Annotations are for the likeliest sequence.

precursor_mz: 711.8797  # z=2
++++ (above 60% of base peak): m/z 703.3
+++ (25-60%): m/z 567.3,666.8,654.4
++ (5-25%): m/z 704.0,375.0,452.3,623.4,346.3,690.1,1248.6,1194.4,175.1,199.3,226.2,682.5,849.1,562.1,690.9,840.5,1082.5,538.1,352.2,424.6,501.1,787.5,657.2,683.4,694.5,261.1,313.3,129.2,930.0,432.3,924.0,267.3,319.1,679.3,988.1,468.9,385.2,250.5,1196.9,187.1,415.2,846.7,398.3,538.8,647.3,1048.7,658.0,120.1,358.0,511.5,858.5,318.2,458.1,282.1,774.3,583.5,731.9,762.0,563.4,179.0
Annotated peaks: immonium F (120.1), y1+ (175.1), b3-NH3+ (352.2), y6++ (385.2), b4-H2O+ (452.3), b5+ (583.5), b6+ (654.4), precursor-H2O++ (703.3), b9+ (1048.7), b11+ (1248.6)
Proposed peptides:
* RIVTIAC(cam)SFAER | 90%
Modified residues: carbamidomethylation on C7; Molecular formula: C61H103N19O18S; Precursor error: -0.1 ppm; Bonds covered: 4 of 11; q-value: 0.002; Order taken from the database: R1-I5, C7-F9, A10-E11

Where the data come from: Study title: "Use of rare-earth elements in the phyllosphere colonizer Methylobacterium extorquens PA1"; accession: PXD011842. Species of origin: Methylorubrum extorquens PA1. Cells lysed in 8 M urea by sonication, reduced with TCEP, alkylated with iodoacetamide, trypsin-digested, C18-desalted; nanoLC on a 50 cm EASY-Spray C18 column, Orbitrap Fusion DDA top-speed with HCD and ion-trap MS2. Experimental condition: strain: PA1; material: bacterial cells. enzyme=trypsin. Spectra were acquired by HCD fragmentation; the instrument was Orbitrap Fusion. Fragments were measured at unit resolution, so match them within 0.5 m/z.